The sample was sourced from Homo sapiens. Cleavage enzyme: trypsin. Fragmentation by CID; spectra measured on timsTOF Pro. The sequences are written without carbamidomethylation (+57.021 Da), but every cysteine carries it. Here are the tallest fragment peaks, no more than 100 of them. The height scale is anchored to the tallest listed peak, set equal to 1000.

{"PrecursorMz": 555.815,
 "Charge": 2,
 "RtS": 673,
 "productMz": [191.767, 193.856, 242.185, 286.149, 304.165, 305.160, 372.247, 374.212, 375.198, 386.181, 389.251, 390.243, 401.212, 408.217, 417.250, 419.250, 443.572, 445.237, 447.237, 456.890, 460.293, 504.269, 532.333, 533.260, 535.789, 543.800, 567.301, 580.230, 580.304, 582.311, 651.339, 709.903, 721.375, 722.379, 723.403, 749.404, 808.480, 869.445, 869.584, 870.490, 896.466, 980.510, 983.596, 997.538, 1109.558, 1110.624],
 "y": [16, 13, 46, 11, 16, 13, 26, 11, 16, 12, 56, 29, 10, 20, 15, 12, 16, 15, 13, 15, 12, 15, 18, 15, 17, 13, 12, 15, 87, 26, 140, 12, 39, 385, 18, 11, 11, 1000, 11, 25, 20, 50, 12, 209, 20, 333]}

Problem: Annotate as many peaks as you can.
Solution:
580.304: y4
651.339: y5 +A
722.379: y6 +A
869.445: y7 +F
997.538: y8 +K
242.185: b2 +LK
389.251: b3 +F
460.293: b4 +A
286.149: y2-H2O
980.510: y8-NH3
1110.624: prec

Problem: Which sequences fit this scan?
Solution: {"LKFAAYLER": "99%"}

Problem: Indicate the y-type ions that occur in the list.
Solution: y4, y5, y6, y7 and y8.

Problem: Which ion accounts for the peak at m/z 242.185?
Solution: m/z 242.185 is due to b2, that is, the first 2 residues (LK), charge 1+.